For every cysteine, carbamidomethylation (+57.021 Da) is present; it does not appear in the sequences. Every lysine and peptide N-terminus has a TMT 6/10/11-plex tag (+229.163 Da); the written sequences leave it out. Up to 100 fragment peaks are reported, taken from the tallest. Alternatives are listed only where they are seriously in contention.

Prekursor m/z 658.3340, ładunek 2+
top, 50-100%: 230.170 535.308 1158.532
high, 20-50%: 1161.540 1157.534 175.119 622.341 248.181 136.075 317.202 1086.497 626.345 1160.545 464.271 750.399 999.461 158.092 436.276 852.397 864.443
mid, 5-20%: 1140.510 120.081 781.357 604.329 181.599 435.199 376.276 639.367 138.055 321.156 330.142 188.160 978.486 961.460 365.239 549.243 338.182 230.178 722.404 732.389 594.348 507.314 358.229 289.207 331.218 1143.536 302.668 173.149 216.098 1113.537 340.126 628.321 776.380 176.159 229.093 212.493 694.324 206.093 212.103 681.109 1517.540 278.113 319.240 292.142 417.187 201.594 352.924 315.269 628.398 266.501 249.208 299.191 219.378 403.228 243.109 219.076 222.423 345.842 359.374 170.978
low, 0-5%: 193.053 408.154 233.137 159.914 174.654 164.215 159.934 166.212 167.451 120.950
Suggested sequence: SFASQNNYR (99%)
PTMs: only the fixed ones
Theoretical neutral mass: 1314.6520 Da
Matched intensity: 52%
Backbone bonds with an ion: 8 of 8
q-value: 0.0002
Measured neutral mass: 1314.653 Da
Residues the ladder does not order: none
Ions assigned: 230.170 [intact tag] | 535.308 [b3] | 175.119 [y1] | 622.341 [b4] | 136.075 [immonium Y] | 317.202 [b1] | 464.271 [b2] | 750.399 [b5] | 999.461 [y8] | 158.092 [y1-NH3] | 436.276 [a2] | 852.397 [y7] | 864.443 [b6] | 120.081 [immonium F] | 781.357 [y6] | 604.329 [b4-H2O] | 435.199 [y3-NH3] | 321.156 [y2-NH3] | 330.142 [internal SQN] | 978.486 [b7] | 961.460 [b7-NH3] | 549.243 [y4-NH3] | 338.182 [y2] | 722.404 [a5] | 732.389 [b5-H2O] | 594.348 [a4] | 507.314 [a3] | 289.207 [a1] | 216.098 [internal SQ] | 229.093 [internal NN] | 694.324 [y5] | 278.113 [internal NY] | 243.109 [internal QN]

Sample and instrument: The sample under study is from Rattus norvegicus. Sample conditions: material: whole brain. enzyme=trypsin. Spectra were acquired by HCD fragmentation; the instrument was Orbitrap Fusion.